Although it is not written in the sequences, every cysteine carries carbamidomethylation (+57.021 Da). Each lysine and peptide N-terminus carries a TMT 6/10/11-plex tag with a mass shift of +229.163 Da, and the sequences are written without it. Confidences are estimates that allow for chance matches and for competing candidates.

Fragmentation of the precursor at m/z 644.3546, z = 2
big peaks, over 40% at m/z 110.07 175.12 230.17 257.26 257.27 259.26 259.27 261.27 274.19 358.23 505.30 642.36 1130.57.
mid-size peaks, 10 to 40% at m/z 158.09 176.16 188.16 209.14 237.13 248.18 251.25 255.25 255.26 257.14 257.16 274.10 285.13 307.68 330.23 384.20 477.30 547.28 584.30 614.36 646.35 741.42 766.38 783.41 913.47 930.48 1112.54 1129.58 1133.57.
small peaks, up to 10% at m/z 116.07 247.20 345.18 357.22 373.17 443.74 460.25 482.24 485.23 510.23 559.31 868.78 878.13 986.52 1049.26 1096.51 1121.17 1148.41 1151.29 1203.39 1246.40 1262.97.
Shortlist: {"QFHVSGEVR": "strong"}
Theoretical neutral mass: 1286.6934 Da | Precursor error: +0.9 ppm | Intensity explained: 39% | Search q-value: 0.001 | Neutral mass: 1286.695 Da
Explained peaks: 110.07 [imm H]; 158.09 [y1-NH3]; 175.12 [y1]; 230.17 [cleaved tag]; 257.16 [y2-NH3]; 274.10 [internal-SGE]; 274.19 [y2]; 330.23 [a1]; 358.23 [b1]; 373.17 [internal-VSGE]; 384.20 [internal-FHV]; 460.25 [y4]; 477.30 [a2]; 505.30 [b2]; 547.28 [y5]; 614.36 [a3]; 642.36 [b3]; 646.35 [y6]; 741.42 [b4]; 766.38 [y7-NH3]; 783.41 [y7]; 930.48 [y8]

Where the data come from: Organism of origin: Mytilus galloprovincialis. Cleaved with trypsin. Acquisition was done on LTQ Orbitrap Elite.